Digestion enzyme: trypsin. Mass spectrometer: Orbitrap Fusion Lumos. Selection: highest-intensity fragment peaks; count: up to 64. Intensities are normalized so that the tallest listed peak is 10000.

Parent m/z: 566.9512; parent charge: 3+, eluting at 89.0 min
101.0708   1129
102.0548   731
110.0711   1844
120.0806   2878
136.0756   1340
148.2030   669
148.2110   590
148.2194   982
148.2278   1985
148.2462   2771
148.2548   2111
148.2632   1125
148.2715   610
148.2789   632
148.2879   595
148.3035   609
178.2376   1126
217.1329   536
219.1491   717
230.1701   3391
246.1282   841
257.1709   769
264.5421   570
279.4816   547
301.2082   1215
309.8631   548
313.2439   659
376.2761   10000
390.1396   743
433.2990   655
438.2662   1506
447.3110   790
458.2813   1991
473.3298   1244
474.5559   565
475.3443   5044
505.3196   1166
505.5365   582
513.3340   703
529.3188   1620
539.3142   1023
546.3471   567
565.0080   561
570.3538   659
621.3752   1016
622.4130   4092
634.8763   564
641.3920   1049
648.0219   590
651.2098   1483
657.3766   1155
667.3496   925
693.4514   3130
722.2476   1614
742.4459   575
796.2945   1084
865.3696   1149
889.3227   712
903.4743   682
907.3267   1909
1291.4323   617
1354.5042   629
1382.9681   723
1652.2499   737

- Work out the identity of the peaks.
  376.2761 y1+ +K(tmt)
475.3443 y2+ +V
622.4130 y3+ +F
693.4514 y4+ +A
651.2098 b5+
722.2476 b6+ +A
907.3267 b8+ +GQ
889.3227 b8-H2O+
246.1282 a2+
101.0708 imm(Q)
120.0806 imm(F)
230.1701 tag ion

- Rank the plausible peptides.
  C(cam)LM(ox)DDAGQVAFVK(tmt)
Conf.: very strong

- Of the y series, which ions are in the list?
  y1, y2, y3 and y4.

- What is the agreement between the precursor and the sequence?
  Theoretical m/z 566.9513; mass error -0.1 ppm.